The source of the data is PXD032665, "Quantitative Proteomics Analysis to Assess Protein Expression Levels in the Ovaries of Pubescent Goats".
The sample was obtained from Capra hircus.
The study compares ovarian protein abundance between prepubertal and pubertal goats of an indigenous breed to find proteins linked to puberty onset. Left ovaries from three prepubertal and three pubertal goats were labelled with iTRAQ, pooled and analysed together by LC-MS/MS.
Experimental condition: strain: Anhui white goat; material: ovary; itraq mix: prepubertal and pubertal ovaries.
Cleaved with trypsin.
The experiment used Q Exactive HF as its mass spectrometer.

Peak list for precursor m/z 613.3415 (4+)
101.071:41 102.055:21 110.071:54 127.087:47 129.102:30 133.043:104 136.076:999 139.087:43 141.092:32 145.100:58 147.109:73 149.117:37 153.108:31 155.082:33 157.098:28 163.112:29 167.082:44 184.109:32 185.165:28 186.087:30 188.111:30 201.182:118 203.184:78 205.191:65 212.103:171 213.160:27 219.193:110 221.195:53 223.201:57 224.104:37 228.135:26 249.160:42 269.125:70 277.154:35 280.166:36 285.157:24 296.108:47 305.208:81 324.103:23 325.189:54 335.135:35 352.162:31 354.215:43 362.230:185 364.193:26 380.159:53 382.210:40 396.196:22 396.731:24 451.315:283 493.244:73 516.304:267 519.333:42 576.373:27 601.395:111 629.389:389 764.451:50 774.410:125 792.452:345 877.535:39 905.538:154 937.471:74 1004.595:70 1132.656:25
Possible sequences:
- [+304.2054]-GPGLYLVQGPNLYC[+57.0215]YK[+304.2054]	99%
PTMs: an iTRAQ 8-plex tag on the N-terminus, carbamidomethylation on C14 and an iTRAQ 8-plex tag on K16 | Formula: C100[13C]14H176N26[15N]2O29S | Theoretical neutral mass: 2449.3289 Da | Share of listed intensity explained: 70% | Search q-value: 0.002 | Measured neutral mass: 2449.337 Da | Termini: one end was not made by the enzyme | Residues whose order the peaks leave open: P2-G3, G9-L12, C14-Y15
Peak assignments: 451.315 = y1, 774.410 = y3, 937.471 = y4, 362.230 = b1, 516.304 = b3, 629.389 = b4, 792.452 = b5, 905.538 = b6, 1004.595 = b7, 1132.656 = b8, 601.395 = a4, 764.451 = a5, 877.535 = a6, 127.087 = internal-PG-CO, 155.082 = internal-PG, 185.165 = internal-LV-CO, 186.087 = internal-QG, 212.103 = internal-PN, 213.160 = internal-LV, 228.135 = internal-VQ, 249.160 = internal-LY-CO, 269.125 = internal-GPN, 277.154 = internal-LY, 101.071 = imm(Q), 133.043 = imm(C(cam)), 136.076 = imm(Y), 305.208 = whole tag